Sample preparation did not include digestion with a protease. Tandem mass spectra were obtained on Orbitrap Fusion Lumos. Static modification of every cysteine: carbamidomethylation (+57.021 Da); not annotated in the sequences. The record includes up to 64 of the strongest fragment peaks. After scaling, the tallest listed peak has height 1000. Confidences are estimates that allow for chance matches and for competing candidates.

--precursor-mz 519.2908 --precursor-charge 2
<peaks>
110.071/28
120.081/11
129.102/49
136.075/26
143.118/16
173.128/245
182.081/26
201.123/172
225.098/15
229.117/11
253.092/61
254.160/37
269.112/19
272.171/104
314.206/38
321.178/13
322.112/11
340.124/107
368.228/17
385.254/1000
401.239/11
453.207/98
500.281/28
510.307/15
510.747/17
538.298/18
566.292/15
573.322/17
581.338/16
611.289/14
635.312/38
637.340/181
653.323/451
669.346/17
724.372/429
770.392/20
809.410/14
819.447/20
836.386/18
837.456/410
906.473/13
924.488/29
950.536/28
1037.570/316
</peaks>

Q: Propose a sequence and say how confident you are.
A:
* SLLSHDPRL | 99%

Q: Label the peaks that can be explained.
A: imm(H) = 110.07 | a2 = 173.13 | b2 = 201.12 | int. SH = 225.10 | int. HD = 253.09 | int. PR = 254.16 | b3 = 314.21 | int. SHD-H2O = 322.11 | int. SHD = 340.12 | y3-NH3 = 368.23 | y3 = 385.25 | b4 = 401.24 | int. LSHD = 453.21 | y4 = 500.28 | b5 = 538.30 | b6-H2O = 635.31 | y5 = 637.34 | b6 = 653.32 | y6 = 724.37 | y7-H2O = 819.45 | y7 = 837.46 | b8 = 906.47 | y8 = 950.54 | precursor = 1037.57